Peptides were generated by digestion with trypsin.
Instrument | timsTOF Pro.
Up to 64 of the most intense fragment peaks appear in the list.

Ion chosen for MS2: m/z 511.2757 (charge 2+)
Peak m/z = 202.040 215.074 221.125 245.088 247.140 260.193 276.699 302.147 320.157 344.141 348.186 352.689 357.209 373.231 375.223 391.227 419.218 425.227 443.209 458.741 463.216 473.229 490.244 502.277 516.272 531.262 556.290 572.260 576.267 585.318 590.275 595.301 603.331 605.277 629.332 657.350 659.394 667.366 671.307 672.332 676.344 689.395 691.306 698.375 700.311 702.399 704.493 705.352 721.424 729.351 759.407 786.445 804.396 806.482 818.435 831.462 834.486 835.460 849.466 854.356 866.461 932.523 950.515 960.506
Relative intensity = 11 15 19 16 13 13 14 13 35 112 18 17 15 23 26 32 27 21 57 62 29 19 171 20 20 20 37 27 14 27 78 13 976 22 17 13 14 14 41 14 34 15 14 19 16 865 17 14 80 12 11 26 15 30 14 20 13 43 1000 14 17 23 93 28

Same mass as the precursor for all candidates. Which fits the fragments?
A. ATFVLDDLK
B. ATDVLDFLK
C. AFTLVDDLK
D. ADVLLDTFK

Candidate A, ATFVLDDLK. b and y ions matched to peaks: 8 for A, 3 for B, 6 for C and 1 for D.

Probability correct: 99%
Fragment assignments: {"260.193": "y2", "375.223": "y3", "490.244": "y4", "603.331": "y5", "702.399": "y6", "849.466": "y7", "950.515": "y8", "320.157": "b3", "419.218": "b4", "357.209": "y3-H2O", "473.229": "y4-NH3", "585.318": "y5-H2O", "831.462": "y7-H2O", "302.147": "b3-H2O", "629.332": "b6-H2O", "502.277": "prec-H2O++", "344.141": "internal LDD", "443.209": "internal VLDD"}